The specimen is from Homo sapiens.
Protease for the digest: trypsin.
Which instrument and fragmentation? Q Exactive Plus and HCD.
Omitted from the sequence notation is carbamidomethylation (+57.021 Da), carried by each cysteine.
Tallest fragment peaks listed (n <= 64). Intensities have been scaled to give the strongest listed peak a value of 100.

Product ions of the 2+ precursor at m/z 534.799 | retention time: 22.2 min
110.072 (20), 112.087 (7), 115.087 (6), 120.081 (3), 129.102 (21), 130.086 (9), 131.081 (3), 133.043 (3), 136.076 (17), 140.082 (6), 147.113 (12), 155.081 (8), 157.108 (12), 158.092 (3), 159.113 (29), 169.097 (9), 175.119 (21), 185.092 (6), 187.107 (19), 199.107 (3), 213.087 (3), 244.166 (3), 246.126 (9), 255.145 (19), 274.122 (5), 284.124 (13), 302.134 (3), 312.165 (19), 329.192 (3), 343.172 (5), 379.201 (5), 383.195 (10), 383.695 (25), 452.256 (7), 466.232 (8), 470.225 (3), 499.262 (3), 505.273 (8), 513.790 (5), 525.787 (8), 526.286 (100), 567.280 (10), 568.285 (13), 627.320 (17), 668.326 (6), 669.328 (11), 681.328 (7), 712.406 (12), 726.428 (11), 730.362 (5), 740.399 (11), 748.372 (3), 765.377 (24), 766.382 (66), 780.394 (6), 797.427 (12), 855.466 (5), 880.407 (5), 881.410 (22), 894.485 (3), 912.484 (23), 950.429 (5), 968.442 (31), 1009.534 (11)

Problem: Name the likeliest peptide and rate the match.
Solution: RGEVGQIGPR
Chance of being right: 99%

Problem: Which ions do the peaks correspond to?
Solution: 112.09: imm(R-NH3), 157.11: y1-H2O, 158.09: y1-NH3, 175.12: y1, 255.15: y2-NH3, 312.17: y3-NH3, 329.19: y3, 343.17: b3, 499.26: b5, 525.79: prec-H2O 2+, 526.29: prec-NH3 2+, 627.32: b6, 712.41: a7, 726.43: y7, 740.40: b7, 780.39: b8-NH3, 797.43: b8, 855.47: y8, 894.49: b9, 912.48: y9

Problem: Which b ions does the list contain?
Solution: b3, b5, b6, b7, b8 and b9.

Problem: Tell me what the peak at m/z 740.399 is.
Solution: The signal at m/z 740.399 corresponds to b7, namely the first 7 residues (RGEVGQI), charge 1+.